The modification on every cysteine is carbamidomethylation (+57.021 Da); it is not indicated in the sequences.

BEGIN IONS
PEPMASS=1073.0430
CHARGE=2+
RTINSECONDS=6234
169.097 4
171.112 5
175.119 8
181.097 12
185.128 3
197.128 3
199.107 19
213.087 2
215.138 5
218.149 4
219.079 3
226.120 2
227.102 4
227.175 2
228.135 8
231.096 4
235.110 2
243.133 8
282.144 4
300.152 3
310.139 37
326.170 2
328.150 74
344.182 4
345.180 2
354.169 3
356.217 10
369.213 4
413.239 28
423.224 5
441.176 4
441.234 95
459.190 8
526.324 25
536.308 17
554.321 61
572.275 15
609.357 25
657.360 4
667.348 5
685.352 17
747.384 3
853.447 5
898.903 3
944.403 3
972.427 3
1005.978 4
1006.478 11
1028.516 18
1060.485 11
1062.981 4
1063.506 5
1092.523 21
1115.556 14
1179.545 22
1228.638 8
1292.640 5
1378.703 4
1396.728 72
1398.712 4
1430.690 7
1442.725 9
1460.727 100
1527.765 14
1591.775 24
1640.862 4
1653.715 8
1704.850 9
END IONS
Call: PTEILMPALSPTM[+15.9949]EEGTLAK
Match confidence: 0.99
PTMs: oxidation on M13 | Molecular formula: C93H157N21O32S2 | Error: -1.4 ppm | Protein: Acetyltransferase component of pyruvate dehydrogenase complex (pdhC, Q5LR87) | Protein positions: 2-21 | Species: Ruegeria pomeroyi
Fragment assignments:
| m/z | ion |
|---|---|
| 218.149 | y2 |
| 747.384 | y7 |
| 1092.523 | y10 |
| 1179.545 | y11 |
| 1292.640 | y12 |
| 1460.727 | y14 |
| 1591.775 | y15 |
| 1704.850 | y16 |
| 199.107 | b2 |
| 328.150 | b3 |
| 441.234 | b4 |
| 554.321 | b5 |
| 685.352 | b6 |
| 853.447 | b8 |
| 1398.712 | b13 |
| 1527.765 | b14 |
| 1115.556 | y11-64 |
| 1228.638 | y12-64 |
| 1396.728 | y14-64 |
| 1442.725 | y14-18 |
| 1640.862 | y16-64 |
| 181.097 | b2-18 |
| 310.139 | b3-18 |
| 423.224 | b4-18 |
| 536.308 | b5-18 |
| 667.348 | b6-18 |
| 171.112 | a2 |
| 300.152 | a3 |
| 413.239 | a4 |
| 526.324 | a5 |
| 657.360 | a6 |
| 169.097 | int(PA) |
| 185.128 | int(AL) |
| 197.128 | int(TL-18) |
| 213.087 | int(TE-18) |
| 215.138 | int(TL) |
| 227.175 | int(IL) |
| 231.096 | int(TE) |
| 243.133 | int(EI) |
| 326.170 | int(TEI-18) |
| 344.182 | int(TEI) |
| 356.217 | int(EIL) |
| 369.213 | int(PALS) |

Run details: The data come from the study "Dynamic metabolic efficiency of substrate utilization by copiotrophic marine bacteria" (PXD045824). Organisms in this study: Alteromonas macleodii and Ruegeria pomeroyi DSS-3. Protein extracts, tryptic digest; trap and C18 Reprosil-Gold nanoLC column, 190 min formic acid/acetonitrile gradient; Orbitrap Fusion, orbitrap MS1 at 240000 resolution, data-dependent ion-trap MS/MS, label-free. Digestion protease: trypsin. Acquisition instrument: Orbitrap Fusion.